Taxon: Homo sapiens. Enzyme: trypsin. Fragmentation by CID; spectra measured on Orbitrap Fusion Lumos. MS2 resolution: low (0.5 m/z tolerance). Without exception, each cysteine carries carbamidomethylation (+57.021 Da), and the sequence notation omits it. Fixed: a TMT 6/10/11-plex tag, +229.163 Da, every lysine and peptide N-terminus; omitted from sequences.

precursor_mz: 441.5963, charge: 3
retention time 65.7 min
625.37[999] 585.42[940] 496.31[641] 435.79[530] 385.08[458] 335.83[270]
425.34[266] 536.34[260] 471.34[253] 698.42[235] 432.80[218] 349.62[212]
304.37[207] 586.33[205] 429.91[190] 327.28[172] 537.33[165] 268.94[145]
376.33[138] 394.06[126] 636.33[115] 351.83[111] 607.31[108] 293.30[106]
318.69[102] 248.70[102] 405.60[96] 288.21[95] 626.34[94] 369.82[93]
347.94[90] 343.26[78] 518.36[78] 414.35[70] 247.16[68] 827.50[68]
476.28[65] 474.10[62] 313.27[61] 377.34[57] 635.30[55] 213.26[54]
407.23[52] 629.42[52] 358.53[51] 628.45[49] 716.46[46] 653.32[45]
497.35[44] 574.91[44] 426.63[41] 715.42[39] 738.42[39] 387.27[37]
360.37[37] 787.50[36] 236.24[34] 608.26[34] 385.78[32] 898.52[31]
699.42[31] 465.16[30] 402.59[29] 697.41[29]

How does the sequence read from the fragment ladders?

With m/z 441.5963 and charge 3+, the precursor has a neutral mass of 1321.767 Da.

Start at 19.018 (water plus a proton) and follow the y series from the C-terminus:
y2 288.21: +269.19 = a gap (could be L/I + R, in either order)
y3 425.34: +137.13 = H
y4 496.31: +70.97 = A
y5 625.37: +129.06 = E
y6 738.42: +113.05 = L/I
Last y ion to whole peptide (MH+): 584.35 = unidentified residues

b series | from N-terminus | start H+ (1.007):
b1 343.26: +342.25 = L/I with the terminal +229.16
b2 471.34: +128.08 = Q
b3 585.42: +114.08 = N
b4 698.42: +113.00 = L/I
b5 827.50: +129.08 = E
b6 898.52: +71.02 = A
From the final b ion to the whole peptide (MH+ minus water): 406.24 = unidentified residues

That gives LQNLEAH(269.19 Da); these steps do not settle the rest. Mass does not tell L from I, so L stands for either.

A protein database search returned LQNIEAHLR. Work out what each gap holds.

LR accounts for the 269.19 gap (calc. 269.185).
The peptide's calculated mass is 1321.767 Da.

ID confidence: 0.99
Ion assignments: 288.21 [y2+]; 425.34 [y3+]; 213.26 [y3++]; 496.31 [y4+]; 248.70 [y4++]; 625.37 [y5+]; 313.27 [y5++]; 738.42 [y6+]; 369.82 [y6++]; 343.26 [b1+]; 471.34 [b2+]; 585.42 [b3+]; 698.42 [b4+]; 349.62 [b4++]; 827.50 [b5+]; 414.35 [b5++]; 898.52 [b6+]; 518.36 [b7++]; 574.91 [b8++]; 607.31 [y5-H2O+]; 304.37 [y5-H2O++]; 435.79 [parent-H2O+++]; 497.35 [y4+ iso1]; 586.33 [b3+ iso1]; 608.26 [y5-H2O+ iso1]; 626.34 [y5+ iso1]; 699.42 [b4+ iso1]